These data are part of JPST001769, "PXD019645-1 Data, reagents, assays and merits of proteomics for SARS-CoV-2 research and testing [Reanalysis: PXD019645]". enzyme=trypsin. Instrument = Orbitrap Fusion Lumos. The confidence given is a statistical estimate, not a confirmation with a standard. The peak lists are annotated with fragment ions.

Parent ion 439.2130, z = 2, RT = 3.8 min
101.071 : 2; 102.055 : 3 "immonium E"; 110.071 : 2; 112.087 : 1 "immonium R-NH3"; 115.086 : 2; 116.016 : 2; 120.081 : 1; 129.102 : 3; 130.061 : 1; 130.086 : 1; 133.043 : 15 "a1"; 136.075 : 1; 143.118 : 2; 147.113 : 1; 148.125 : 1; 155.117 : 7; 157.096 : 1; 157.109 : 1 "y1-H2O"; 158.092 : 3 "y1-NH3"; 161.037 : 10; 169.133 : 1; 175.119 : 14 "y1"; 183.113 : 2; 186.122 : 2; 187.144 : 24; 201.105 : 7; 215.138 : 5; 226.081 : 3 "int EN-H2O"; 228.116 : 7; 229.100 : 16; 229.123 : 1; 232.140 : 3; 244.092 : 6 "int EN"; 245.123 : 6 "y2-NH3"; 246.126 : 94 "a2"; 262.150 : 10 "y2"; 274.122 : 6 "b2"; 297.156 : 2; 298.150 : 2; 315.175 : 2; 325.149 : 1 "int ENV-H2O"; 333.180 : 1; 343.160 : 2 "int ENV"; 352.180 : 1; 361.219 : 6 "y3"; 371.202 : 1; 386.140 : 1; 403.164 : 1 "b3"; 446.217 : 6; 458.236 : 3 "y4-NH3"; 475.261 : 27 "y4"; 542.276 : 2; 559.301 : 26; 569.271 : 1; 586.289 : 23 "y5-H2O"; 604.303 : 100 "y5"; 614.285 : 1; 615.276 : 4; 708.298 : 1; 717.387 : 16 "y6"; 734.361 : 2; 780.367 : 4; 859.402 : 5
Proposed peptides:
  C(+57.02)IENVSR, 0.99
Mods: carbamidomethylation on C1 | Molecular formula: C34H60N12O13S | Calculated monoisotopic mass: 876.4124 Da | Matched intensity: 67% | Bonds covered: 6 of 6 | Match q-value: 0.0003 | Precursor neutral mass: 876.411 Da | Residues the ladder does not order: none